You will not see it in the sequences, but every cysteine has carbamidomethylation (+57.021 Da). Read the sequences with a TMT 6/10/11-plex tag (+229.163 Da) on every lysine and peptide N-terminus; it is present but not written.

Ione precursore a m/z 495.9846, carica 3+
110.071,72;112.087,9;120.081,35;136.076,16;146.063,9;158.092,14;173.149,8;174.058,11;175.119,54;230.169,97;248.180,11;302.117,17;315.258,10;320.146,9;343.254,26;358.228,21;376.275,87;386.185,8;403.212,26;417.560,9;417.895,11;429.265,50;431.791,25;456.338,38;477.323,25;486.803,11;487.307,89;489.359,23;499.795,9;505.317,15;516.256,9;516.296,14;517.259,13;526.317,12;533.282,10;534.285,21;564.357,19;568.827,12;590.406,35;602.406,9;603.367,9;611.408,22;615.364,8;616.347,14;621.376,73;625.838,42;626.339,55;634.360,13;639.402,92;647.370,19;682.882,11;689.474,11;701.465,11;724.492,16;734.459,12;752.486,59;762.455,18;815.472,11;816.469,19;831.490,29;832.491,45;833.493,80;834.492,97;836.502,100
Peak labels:
y1 +K 376.275
y2 +T 477.323
y3 +S 564.357
y4 +G 621.376
y5 +I 734.459
b1 +Q 358.228
b2 +A 429.265
b3 +P 526.317
b4 +L 639.402
b5 +L 752.486
y4-H2O 603.367
a4 611.408
a5 724.492
tag ion 230.169
Proposed peptide: QAPLLIGSTK - 0.99
Modified residues: only the fixed ones | Calculated monoisotopic mass: 1484.9332 Da | Precursor mass error: -0.8 ppm | Explained intensity: 32% | Cleavages seen: 9 of 9 | From protein: Fatty acid synthase (Fasn, P19096) | Location: 317-326 | Species: Mus musculus | Measured neutral mass: 1484.932 Da | Order not fixed by the main ion series: none

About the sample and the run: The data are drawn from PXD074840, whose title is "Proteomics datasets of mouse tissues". The sample originates from Mus musculus. The sample: strain: C57BL/6N; sex: male and female mixed in TMT set. Peptides were generated by digestion with trypsin. Fragmentation was carried out by HCD, with Orbitrap Exploris 240 as the instrument.